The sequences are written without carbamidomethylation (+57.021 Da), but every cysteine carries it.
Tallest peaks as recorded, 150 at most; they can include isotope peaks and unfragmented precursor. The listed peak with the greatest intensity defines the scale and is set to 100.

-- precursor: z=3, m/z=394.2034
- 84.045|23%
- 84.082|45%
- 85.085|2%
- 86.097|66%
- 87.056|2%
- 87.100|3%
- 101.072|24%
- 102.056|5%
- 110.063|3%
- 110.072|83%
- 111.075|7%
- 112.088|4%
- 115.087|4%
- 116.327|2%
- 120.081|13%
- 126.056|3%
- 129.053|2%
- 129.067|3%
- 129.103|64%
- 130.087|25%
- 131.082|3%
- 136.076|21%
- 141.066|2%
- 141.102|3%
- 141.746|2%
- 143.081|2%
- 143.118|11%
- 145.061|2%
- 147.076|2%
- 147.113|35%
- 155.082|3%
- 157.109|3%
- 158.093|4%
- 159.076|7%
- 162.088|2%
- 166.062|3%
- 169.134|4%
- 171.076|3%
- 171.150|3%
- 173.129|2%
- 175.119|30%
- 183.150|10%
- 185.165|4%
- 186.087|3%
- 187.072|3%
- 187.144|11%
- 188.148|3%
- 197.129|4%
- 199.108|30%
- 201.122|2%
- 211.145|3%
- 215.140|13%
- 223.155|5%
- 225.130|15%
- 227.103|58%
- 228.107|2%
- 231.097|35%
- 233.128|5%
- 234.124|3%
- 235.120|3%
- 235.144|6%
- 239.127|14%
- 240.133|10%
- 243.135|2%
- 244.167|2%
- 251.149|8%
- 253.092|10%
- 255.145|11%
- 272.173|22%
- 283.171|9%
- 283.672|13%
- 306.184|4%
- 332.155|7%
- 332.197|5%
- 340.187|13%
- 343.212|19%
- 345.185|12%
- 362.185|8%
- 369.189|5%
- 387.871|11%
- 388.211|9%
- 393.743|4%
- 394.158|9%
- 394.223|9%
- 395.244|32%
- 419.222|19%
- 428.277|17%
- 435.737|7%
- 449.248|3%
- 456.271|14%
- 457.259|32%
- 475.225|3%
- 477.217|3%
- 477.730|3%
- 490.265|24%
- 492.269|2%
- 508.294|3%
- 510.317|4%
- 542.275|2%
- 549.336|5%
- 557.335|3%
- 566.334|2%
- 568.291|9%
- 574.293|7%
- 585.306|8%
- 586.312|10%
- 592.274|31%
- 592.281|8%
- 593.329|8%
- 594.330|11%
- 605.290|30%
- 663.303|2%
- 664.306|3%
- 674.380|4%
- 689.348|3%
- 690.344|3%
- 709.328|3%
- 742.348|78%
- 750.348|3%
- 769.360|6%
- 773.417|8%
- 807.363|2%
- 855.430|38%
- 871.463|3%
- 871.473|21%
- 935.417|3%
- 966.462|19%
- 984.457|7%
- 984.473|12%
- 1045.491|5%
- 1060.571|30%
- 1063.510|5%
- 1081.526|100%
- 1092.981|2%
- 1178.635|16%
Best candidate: VPELHDASGQK
Estimated probability: 99%
Other candidates: n/a
Molecular formula: C50H81N15O18
Error: -0.0 ppm
Bonds covered: 9 of 10
From protein: Pyruvate carboxylase (SMACR_05967, A0A8S8ZUM7)
Order not shown by the fragments: G9-Q10
Peak identities:
- 1081.526: y10
- 110.072: imm H
- 742.348: y7
- 86.097: imm L/I
- 129.103: y1-H2O
- 84.082: imm K-NH3
- 855.430: y8
- 147.113: y1
- 592.274: internal-PELHD
- 605.290: y6
- 130.087: y1-NH3
- 101.072: imm Q
- 490.265: y5
- 84.045: imm E-H2O
- 966.462: y9-H2O
- 419.222: y4
- 340.187: internal-PEL
- 984.473: y9
- 111.075: imm H 13C
- 1063.510: y10-H2O
- 332.197: y3
- 102.056: imm E
- 169.134: a2
- 197.129: b2
- 87.100: imm L/I 13C
- 85.085: imm K-NH3 13C

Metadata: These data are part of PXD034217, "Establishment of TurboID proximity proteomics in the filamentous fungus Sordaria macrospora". Sampled organism(s): Sordaria macrospora. Experimental condition: material: mycelium; medium: Sordaria Westergaard's medium with 50 nM biotin and 40 mg/L arginine; time: 4 days growth; treatment: biotin boost 10 µM, 30 min; extract: biotin affinity purification (Strep-Tactin). Proteins were cut into peptides with trypsin. Instrument | Q Exactive HF. Note that fragments of known charge are reported as if singly charged.